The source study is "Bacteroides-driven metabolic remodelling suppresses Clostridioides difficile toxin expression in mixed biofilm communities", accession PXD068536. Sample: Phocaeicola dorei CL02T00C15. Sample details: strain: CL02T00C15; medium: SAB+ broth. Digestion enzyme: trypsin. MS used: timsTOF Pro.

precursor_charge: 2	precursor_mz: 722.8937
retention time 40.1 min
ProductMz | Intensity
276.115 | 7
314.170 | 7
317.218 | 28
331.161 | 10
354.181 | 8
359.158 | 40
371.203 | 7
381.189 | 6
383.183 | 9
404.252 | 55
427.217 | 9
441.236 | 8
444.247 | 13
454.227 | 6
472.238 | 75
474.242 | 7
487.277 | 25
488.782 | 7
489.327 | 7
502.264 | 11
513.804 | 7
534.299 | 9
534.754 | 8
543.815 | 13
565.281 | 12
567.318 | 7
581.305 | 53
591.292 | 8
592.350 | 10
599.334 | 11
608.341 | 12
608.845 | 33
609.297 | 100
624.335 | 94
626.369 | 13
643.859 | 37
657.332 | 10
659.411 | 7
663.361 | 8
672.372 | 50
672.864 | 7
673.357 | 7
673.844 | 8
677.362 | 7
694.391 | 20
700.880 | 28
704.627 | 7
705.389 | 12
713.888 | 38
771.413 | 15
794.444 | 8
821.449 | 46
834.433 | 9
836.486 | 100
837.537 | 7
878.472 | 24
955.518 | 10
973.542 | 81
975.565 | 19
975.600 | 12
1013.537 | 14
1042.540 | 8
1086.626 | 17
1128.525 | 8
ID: TGAELHIVGYSLGK - very strong
Formula: C65H105N17O20; Calculated monoisotopic mass: 1443.7722 Da; Explained intensity: 71%; Cleavages seen: 10 of 13; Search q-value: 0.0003; Protein match: Lipoprotein (E1J06_13170, A0AAX2R576)
Peak annotations:
mz,ion
314.170,internal AEL
317.218,y3
331.161,a4
359.158,b4
404.252,y4
444.247,a5
454.227,b5-H2O
472.238,b5
487.277,y9²⁺
543.815,y10²⁺
567.318,y5
581.305,a6
591.292,b6-H2O
599.334,y11-H2O²⁺
608.341,y11²⁺
609.297,b6
624.335,y6
643.859,y12²⁺
663.361,y13-H2O²⁺
672.372,y13²⁺
705.389,y7-H2O
713.888,precursor-H2O²⁺
821.449,b8
836.486,y8
878.472,b9
973.542,y9
1086.626,y10